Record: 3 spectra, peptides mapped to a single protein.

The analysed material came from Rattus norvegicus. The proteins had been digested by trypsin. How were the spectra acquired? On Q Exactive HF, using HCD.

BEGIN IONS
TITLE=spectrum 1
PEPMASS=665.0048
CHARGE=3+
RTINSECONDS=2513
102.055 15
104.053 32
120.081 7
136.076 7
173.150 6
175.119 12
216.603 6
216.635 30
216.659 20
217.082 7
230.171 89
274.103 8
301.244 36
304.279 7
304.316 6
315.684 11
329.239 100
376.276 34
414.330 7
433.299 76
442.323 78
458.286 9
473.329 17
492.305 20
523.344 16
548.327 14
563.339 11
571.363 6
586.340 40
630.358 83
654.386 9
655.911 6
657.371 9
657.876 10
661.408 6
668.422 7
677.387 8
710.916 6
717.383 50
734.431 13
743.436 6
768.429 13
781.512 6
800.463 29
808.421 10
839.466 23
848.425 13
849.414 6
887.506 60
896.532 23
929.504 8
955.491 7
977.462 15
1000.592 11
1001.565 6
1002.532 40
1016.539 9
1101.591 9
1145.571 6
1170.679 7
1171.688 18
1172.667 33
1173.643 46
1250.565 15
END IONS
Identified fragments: 102.055 = immonium E, 104.053 = immonium M, 175.119 = y1, 230.171 = cleaved tag, 274.103 = SEG internal, 315.684 = y6 2+, 458.286 = b2, 586.340 = b3, 630.358 = y6, 717.383 = b4, 743.436 = y7, 800.463 = y8, 848.425 = b5, 929.504 = y9, 977.462 = b6, 1016.539 = y10, 1145.571 = y11, 1250.565 = b9
ID: [TMT6plex]-EVQMMESEGLPSVTAR (strong)

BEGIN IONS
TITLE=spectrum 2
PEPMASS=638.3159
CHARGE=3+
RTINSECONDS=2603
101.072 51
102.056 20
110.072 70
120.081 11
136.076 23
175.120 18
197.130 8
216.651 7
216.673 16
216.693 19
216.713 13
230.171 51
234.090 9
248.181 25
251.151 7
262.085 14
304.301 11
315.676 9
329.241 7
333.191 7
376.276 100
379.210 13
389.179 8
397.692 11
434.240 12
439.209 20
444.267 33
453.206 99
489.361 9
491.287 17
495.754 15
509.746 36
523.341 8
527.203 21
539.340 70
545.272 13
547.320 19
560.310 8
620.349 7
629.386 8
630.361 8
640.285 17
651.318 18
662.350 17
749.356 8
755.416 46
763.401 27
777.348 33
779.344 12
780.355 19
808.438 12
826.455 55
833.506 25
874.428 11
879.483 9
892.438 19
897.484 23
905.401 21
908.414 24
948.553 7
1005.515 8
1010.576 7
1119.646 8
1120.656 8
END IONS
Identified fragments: 101.072 = immonium Q, 102.056 = immonium E, 120.081 = immonium F, 175.120 = y1, 230.171 = cleaved tag, 333.191 = y3, 434.240 = y4, 491.287 = b2, 547.320 = y5, 651.318 = b3, 662.350 = y6, 763.401 = y7, 780.355 = b4, 874.428 = y8-H2O, 892.438 = y8, 908.414 = b5, 1005.515 = y9
ID: [TMT6plex]-FNC[Carbamidomethyl]EQLETDLTASR (very strong)

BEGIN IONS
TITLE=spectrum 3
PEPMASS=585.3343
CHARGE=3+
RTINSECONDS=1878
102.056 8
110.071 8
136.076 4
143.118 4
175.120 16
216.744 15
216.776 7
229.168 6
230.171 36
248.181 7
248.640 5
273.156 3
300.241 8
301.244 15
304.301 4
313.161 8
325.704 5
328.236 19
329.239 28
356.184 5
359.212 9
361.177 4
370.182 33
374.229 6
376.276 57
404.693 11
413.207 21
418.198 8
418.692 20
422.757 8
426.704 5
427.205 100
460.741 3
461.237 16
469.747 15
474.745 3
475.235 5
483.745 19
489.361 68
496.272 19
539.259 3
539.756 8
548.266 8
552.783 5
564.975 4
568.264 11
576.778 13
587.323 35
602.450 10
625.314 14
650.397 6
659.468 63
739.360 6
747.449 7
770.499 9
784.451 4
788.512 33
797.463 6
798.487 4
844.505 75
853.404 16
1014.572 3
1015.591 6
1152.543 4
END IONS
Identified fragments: 102.056 = immonium E, 110.071 = immonium H, 230.171 = cleaved tag, 248.640 = b2 2+, 313.161 = b3 2+, 359.212 = b1, 361.177 = b4-H2O 2+, 370.182 = b4 2+, 376.276 = y1, 418.198 = b5-H2O 2+, 418.692 = b5-NH3 2+, 427.205 = b5 2+, 474.745 = b6-H2O 2+, 475.235 = b6-NH3 2+, 483.745 = b6 2+, 489.361 = y2, 496.272 = b2, 539.259 = b7-H2O 2+, 539.756 = b7-NH3 2+, 548.266 = b7 2+, 568.264 = b8-NH3 2+, 576.778 = b8 2+, 602.450 = y3, 625.314 = b3, 659.468 = y4, 739.360 = b4, 770.499 = y5-H2O, 788.512 = y5, 853.404 = b5, 1152.543 = b8
ID: [TMT6plex]-EHENNLEGIIK[TMT6plex] (very strong)

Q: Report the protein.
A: Golgin B1 (Golgb1, G3V6A8).